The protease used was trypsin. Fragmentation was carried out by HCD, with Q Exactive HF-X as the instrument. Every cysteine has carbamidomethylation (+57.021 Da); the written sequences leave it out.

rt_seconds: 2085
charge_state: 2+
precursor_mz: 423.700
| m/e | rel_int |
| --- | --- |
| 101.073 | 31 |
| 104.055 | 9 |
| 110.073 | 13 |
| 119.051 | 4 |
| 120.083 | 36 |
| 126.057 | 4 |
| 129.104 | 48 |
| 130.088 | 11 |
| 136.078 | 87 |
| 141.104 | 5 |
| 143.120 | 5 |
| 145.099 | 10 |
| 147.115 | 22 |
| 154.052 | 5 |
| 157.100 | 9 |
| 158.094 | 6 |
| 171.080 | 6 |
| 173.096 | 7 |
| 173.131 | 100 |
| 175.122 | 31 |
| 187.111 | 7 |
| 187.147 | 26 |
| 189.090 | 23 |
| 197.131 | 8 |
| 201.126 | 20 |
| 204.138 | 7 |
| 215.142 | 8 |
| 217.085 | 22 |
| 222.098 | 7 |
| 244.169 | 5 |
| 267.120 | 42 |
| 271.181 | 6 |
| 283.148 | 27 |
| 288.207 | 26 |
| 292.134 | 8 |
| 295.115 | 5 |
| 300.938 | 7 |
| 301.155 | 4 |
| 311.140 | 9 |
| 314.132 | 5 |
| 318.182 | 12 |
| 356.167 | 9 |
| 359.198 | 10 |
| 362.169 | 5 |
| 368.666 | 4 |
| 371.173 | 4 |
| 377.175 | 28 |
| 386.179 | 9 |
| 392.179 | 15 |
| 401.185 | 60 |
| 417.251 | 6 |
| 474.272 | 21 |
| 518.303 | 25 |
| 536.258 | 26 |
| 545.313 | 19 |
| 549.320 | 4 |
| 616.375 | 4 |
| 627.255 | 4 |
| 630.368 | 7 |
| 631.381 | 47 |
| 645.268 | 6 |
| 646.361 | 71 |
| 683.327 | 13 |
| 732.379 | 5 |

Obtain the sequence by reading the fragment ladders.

At charge 2+, a precursor m/z of 423.700 gives a neutral mass of 845.385 Da.

From a start of water plus a proton (19.018), the y ions read from the C-terminal end:
y1 147.115: +128.097 = K
y2 204.138: +57.023 = G
y3 318.182: +114.044 = N
y5 536.258: +218.076 = a gap, perhaps A + M(+15.99), or M + S
y6 683.327: +147.069 = F
Whole peptide (MH+) minus the last y ion: 163.07 = Y

From these steps alone: YF<gap 218.076>NGK.

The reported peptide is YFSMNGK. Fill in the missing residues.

218.076 Da is SM, whose residues add up to 218.073.
Total: 845.374 Da calculated, 845.385 Da from the precursor.

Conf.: confident
Interpreted peaks:
* 104.055 = immonium M
* 120.083 = immonium F
* 129.104 = y(1)-H2O
* 130.088 = y(1)-NH3
* 136.078 = immonium Y
* 147.115 = y(1)
* 187.111 = y(2)-NH3
* 204.138 = y(2)
* 283.148 = a(2)
* 301.155 = y(3)-NH3
* 311.140 = b(2)
* 318.182 = y(3)
* 536.258 = y(5)
* 683.327 = y(6)